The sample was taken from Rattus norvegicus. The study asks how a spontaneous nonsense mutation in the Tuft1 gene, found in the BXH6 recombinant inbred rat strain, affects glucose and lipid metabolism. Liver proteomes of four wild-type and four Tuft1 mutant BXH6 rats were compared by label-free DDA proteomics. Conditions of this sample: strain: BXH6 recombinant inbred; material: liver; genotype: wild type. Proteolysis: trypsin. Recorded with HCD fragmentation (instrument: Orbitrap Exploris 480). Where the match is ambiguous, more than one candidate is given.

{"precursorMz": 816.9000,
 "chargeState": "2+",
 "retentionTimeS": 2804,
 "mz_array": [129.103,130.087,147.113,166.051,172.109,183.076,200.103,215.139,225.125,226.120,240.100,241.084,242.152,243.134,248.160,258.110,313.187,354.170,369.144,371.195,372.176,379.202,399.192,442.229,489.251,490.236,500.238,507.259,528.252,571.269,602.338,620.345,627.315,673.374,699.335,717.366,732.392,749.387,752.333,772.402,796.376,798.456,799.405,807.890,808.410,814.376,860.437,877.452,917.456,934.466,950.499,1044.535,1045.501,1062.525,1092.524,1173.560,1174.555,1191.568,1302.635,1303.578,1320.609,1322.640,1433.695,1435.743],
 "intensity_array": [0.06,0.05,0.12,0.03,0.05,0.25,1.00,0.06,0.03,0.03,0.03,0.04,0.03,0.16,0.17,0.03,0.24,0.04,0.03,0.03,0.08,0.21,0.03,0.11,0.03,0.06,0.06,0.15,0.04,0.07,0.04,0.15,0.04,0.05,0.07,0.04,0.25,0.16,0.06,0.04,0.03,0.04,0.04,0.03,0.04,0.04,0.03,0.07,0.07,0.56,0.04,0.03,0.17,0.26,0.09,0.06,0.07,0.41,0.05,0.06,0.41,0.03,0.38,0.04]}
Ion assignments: 129.103 is y1-H2O, 130.087 is y1-NH3, 147.113 is y1, 172.109 is a2, 183.076 is b2-NH3, 200.103 is b2, 215.139 is int. LE-CO, 225.125 is int. LE-H2O, 240.100 is int. EQ-H2O, 242.152 is int. QL, 243.134 is int. LE, 248.160 is y2, 258.110 is int. EQ, 313.187 is b3, 371.195 is int. QLE, 372.176 is int. LEE, 379.202 is y3, 442.229 is b4, 489.251 is y4-H2O, 490.236 is y4-NH3, 500.238 is int. QLEE, 507.259 is y4, 571.269 is b5, 602.338 is y5-H2O, 620.345 is y5, 699.335 is b6, 749.387 is y6, 807.890 is parent-H2O^2, 877.452 is y7, 934.466 is y8, 1045.501 is y9-NH3, 1062.525 is y9, 1173.560 is y10-H2O, 1174.555 is y10-H2O 13C, 1191.568 is y10, 1303.578 is y11-NH3, 1320.609 is y11, 1433.695 is y12
Candidate peptides: {"AQLEEQGQELQMTK": 0.99}
Mods: none | Formula: C67H113N19O26S | Monoisotopic mass: 1631.7825 Da | Precursor mass error: +1.8 ppm | Source protein: FYVE and coiled-coil domain-containing protein 1 (Fyco1, D3Z9D2) | Residues: 1003-1016